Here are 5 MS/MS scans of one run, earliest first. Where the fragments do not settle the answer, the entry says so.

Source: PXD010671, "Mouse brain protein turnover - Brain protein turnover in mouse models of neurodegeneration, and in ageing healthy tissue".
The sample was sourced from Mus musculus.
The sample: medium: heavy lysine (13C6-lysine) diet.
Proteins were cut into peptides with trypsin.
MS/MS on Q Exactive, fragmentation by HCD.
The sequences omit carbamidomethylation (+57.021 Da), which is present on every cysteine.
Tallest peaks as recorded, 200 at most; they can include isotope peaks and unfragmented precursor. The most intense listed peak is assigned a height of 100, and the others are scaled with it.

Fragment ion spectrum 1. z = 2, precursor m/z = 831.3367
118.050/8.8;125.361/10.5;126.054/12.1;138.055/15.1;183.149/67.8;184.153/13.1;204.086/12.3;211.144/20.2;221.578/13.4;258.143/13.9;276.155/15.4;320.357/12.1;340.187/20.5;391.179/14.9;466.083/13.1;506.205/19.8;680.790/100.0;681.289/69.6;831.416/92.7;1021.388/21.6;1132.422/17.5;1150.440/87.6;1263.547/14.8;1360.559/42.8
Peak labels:
m/z 276.155: y2
m/z 391.179: y3
m/z 506.205: y4
m/z 1021.388: y8
m/z 1150.440: y9
m/z 1360.559: y11
m/z 680.790: y11++
m/z 258.143: y2-H2O
m/z 1132.422: y9-H2O
m/z 183.149: internal PI-CO
m/z 211.144: internal PI
m/z 340.187: internal EPI
m/z 184.153: internal PI-CO iso1
m/z 681.289: y11++ iso1
Suggested sequence: DGEPIENE[Methyl]EEDDEK
Conf.: very weak
Alternatives: DGEPIENEEE[Methyl]DDEK, very weak; DGEPIENEE[Methyl]EDDEK, very weak
The doubt is over which residue is modified.

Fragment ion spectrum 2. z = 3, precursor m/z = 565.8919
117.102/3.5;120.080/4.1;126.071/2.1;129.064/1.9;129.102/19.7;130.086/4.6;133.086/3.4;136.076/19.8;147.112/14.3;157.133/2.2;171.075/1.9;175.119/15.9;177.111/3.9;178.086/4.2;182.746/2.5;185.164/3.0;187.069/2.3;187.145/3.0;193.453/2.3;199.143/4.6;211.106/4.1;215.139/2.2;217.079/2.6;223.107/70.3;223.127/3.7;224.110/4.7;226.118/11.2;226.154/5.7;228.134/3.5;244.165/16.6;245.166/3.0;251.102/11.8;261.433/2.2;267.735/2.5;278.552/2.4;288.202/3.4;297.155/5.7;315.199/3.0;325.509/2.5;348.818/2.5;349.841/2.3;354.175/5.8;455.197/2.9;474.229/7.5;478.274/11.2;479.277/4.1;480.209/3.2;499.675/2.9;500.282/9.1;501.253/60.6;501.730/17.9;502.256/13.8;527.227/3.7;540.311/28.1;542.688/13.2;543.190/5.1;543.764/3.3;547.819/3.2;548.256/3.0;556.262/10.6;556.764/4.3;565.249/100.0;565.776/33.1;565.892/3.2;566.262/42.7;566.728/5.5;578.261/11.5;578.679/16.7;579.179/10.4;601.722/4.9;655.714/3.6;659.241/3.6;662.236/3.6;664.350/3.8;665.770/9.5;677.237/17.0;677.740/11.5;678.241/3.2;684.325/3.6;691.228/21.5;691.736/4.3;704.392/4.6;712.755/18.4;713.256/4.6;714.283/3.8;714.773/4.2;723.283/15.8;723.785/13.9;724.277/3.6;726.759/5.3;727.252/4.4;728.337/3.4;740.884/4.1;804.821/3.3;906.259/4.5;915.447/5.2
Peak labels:
m/z 147.112: y1
m/z 244.165: y2
m/z 315.199: y3
m/z 540.311: y6
m/z 665.770: y12++
m/z 723.283: y13++
m/z 804.821: y14++
m/z 251.102: b2
m/z 129.102: y1-H2O
m/z 130.086: y1-NH3
m/z 226.154: y2-H2O
m/z 714.283: y13-H2O++
m/z 714.773: y13-NH3++
m/z 727.252: b6-NH3
m/z 223.107: a2
m/z 565.892: precursor+++
m/z 226.118: internal PGA
m/z 297.155: internal PGAA
m/z 136.076: Y immonium
m/z 224.110: a2 iso1
m/z 245.166: y2 iso1
m/z 723.785: y13++ iso1
Suggested sequence: SYDYQSVCDPGAAPK, carrying a calcium ion in place of two protons (+37.947 Da) at an undetermined site
Conf.: strong

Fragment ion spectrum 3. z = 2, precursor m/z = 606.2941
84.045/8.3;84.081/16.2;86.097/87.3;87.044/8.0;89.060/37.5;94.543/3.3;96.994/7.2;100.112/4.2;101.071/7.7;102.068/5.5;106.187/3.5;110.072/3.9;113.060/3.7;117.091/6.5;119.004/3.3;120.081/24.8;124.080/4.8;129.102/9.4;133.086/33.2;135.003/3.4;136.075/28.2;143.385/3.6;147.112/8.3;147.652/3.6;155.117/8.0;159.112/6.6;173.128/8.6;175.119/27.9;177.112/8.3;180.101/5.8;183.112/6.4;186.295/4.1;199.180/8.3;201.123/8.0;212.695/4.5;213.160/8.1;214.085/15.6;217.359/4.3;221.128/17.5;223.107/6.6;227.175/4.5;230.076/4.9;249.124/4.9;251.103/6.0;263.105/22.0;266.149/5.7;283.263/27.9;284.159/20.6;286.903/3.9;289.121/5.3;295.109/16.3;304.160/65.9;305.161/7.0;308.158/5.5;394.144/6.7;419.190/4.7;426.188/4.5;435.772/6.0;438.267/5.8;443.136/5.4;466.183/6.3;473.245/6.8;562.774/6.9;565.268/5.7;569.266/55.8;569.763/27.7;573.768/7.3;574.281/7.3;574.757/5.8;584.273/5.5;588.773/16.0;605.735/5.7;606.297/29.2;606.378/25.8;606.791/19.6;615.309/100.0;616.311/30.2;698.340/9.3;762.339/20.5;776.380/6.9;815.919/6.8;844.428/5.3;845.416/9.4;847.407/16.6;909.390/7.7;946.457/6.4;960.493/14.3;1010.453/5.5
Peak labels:
m/z 175.119: y1
m/z 304.160: y2
m/z 419.190: y3
m/z 615.309: y5
m/z 308.158: y5++
m/z 762.339: y6
m/z 1010.453: y8
m/z 201.123: b2
m/z 698.340: y6-CH4SO
m/z 845.416: y7-CH4SO
m/z 946.457: y8-CH4SO
m/z 183.112: b2-H2O
m/z 284.159: b3-H2O
m/z 173.128: a2
m/z 84.045: E-H2O immonium
m/z 86.097: L/I immonium
m/z 120.081: F immonium
m/z 305.161: y2 iso1
m/z 616.311: y5 iso1
Suggested sequence: LSTFM[Oxidation]PVDER selected as M+1
Conf.: very strong

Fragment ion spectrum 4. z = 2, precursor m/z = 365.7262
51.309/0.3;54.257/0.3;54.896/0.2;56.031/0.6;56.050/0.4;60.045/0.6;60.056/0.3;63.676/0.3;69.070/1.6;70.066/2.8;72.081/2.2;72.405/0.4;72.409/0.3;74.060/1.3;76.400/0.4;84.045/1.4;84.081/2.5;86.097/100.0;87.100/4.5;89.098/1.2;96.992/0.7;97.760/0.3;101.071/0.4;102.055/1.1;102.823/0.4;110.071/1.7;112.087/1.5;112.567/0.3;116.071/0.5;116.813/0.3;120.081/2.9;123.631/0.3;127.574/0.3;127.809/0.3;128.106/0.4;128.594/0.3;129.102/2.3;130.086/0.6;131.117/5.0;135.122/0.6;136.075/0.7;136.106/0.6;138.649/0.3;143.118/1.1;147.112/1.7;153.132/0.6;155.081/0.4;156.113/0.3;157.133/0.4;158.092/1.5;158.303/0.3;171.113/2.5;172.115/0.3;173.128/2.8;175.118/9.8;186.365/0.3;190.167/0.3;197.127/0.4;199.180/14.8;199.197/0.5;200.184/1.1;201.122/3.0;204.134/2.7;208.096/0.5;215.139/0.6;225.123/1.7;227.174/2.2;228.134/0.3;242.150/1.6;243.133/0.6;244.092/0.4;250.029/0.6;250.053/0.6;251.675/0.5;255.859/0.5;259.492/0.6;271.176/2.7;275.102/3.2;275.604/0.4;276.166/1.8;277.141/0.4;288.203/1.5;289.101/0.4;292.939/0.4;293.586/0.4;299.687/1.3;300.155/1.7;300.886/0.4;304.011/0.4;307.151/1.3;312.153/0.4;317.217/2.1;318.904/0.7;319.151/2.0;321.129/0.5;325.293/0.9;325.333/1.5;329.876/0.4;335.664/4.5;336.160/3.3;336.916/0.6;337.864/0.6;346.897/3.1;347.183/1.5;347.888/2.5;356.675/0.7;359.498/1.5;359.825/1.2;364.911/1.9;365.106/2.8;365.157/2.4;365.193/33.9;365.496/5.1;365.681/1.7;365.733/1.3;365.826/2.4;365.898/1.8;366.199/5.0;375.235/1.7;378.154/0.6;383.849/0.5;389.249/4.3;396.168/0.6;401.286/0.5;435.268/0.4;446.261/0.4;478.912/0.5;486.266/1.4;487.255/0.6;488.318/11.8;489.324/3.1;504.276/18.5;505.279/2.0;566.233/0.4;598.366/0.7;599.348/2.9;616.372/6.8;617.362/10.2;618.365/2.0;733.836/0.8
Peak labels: no ion series assigned
Suggested sequence: none found

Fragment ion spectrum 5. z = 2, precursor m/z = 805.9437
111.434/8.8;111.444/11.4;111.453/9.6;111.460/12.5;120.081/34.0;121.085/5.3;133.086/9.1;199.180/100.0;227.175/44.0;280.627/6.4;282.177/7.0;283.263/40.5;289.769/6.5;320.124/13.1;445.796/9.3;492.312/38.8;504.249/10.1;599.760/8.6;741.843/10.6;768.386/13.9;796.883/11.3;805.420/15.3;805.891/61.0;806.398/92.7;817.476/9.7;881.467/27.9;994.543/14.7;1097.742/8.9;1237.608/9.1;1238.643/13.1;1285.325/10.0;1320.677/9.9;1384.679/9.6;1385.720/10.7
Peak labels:
m/z 282.177: y2
m/z 492.312: y4
m/z 768.386: y6
m/z 881.467: y7
m/z 994.543: y8
m/z 227.175: b2
m/z 817.476: y7-CH4SO
m/z 199.180: a2
m/z 320.124: internal FGD
m/z 120.081: F immonium
m/z 121.085: F immonium iso1
Suggested sequence: LIFGDALLM[Oxidation]EPLEK[Label:13C(6)]
Conf.: strong